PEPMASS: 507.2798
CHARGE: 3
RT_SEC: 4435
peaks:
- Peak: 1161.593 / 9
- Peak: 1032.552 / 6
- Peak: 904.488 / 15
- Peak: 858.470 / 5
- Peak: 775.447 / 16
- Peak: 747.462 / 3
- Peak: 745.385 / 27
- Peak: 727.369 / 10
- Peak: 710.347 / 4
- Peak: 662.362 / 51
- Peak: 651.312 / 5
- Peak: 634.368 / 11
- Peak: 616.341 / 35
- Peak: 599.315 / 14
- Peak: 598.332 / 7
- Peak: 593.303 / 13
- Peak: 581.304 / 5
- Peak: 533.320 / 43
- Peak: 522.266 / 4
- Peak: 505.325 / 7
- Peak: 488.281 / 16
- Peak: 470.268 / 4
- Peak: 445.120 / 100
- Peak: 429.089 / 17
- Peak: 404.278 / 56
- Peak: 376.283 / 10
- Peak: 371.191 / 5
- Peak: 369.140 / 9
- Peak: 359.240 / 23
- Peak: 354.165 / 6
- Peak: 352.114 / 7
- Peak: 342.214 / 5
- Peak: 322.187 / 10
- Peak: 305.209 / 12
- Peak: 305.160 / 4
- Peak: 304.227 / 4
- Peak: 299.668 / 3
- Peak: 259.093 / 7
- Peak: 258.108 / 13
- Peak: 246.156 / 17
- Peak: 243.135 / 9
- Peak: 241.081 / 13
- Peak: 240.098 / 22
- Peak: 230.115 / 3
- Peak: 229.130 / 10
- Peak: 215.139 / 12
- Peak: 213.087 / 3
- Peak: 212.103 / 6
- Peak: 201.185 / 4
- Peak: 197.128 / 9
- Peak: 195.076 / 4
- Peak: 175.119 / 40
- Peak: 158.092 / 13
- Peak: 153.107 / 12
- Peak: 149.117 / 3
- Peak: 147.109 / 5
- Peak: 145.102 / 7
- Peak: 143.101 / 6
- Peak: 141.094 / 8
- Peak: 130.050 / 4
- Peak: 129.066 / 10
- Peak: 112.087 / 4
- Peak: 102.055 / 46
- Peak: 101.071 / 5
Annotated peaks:
175.12  y1 +R
246.16  y2 +A
359.24  y3 +L
488.28  y4 +E
616.34  y5 +Q
745.39  y6 +E
858.47  y7 +L
404.28  b1 +[+304.2054]-V
533.32  b2 +E
662.36  b3 +E
775.45  b4 +L
904.49  b5 +E
1032.55  b6 +Q
1161.59  b7 +E
158.09  y1-17
229.13  y2-17
342.21  y3-17
470.27  y4-18
598.33  y5-18
599.32  y5-17
299.67  y5-18^2
727.37  y6-18
376.28  a1
505.33  a2
634.37  a3
747.46  a4
215.14  int EL-28
230.12  int EQ-28
240.10  int EQ-18
241.08  int EE-18
243.14  int EL
258.11  int EQ
259.09  int EE
371.19  int LEQ
101.07  immonium Q
102.06  immonium E
112.09  immonium R-17
305.21  intact tag
Leading candidate: [+304.2054]-VEELEQELAR
ID confidence: almost certain, 99%
PTMs: an iTRAQ 8-plex tag on the N-terminus; Elemental formula: C58[13C]7H110N17[15N]O23; Calculated mass: 1518.8196 Da; Mass error: -1.4 ppm; Cleavages seen: 9 of 9; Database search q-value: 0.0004; From protein: Ubiquitin-like modifier-activating enzyme 5 (Uba5, Q5M7A4); Location: 12-21; Neutral mass: 1518.818 Da

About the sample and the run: Biological source: Rattus rattus. Sample conditions: material: INS-1E insulinoma cells; strain: INS-1E. Protease for the digest: trypsin. The measurements used LTQ Orbitrap Velos as the mass spectrometer and HCD for fragmentation.